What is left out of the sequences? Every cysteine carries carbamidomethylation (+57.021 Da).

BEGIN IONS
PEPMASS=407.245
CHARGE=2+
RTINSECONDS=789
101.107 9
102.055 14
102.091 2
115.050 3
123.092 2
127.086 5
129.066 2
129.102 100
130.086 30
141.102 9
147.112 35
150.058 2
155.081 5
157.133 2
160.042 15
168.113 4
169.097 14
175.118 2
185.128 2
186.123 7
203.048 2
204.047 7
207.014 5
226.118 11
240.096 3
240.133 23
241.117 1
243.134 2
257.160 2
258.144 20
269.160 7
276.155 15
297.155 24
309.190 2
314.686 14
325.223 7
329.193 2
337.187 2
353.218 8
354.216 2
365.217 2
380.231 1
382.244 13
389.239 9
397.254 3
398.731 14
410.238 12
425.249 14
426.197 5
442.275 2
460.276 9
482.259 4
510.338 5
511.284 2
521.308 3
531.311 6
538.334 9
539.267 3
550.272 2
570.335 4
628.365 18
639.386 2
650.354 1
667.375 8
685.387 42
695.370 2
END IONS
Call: AGPKALEK (secure)
Intensity explained: 53% | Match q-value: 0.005 | Observed mass: 812.475 Da | Residues whose order the peaks leave open: A1-G2
Marked peaks: 147.112 = y1 +K, 276.155 = y2 +E, 389.239 = y3 +L, 460.276 = y4 +A, 129.066 = b2 +AG, 226.118 = b3 +P, 354.216 = b4 +K, 425.249 = b5 +A, 538.334 = b6 +L, 667.375 = b7 +E, 129.102 = y1-H2O, 130.086 = y1-NH3, 258.144 = y2-H2O, 337.187 = b4-NH3, 169.097 = b4-NH3^2+, 521.308 = b6-NH3, 650.354 = b7-NH3, 397.254 = a5, 510.338 = a6, 398.731 = parent-NH3^2+, 101.107 = imm K, 102.055 = imm E

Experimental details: FLAG immunoprecipitation from cell lysates; reduction with TCEP, alkylation with iodoacetamide, trypsin digestion 16 h at 37 °C, C18 cleanup; LC-MS/MS on Orbitrap, Proteome Discoverer results. Digested with trypsin. The peptide ions were fragmented by HCD; the mass spectrometer was orbitrap.